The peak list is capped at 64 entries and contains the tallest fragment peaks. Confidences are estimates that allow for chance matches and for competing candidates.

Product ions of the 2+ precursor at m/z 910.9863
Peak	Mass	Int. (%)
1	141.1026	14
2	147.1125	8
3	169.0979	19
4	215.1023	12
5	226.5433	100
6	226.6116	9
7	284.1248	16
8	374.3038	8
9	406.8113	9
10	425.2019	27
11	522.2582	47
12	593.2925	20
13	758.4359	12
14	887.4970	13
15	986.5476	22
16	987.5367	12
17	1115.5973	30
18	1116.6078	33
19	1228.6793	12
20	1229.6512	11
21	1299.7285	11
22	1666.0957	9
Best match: (pyro)-QVVDPAIEVEGDNVIIK
Est. probability: 99%
Could also be: none found
Modified residues: cyclisation to pyroglutamate on the N-terminus
Theoretical neutral mass: 1819.9567 Da
Backbone bonds with an ion: 8 of 16
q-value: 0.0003
Precursor neutral mass: 1819.958 Da
Peaks accounted for: int(PA-CO) = 141.1026, y1 = 147.1125, int(PA) = 169.0979, int(VD) = 215.1023, int(DPA) = 284.1248, b4 = 425.2019, b5 = 522.2582, b6 = 593.2925, y7 = 758.4359, y8 = 887.4970, y9 = 986.5476, y10 = 1115.5973, y10 isotope = 1116.6078, y11 = 1228.6793, y12 = 1299.7285

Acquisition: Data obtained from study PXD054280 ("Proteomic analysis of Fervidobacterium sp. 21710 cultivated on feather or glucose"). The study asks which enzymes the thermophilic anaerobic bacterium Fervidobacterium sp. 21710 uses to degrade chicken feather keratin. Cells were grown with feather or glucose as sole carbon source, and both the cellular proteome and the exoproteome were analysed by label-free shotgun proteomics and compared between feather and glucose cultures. The sample: organism: Fervidobacterium sp; strain: DSM 21710; genome: CP126500. Proteolysis was carried out with trypsin. The instrument used was Orbitrap Exploris 480.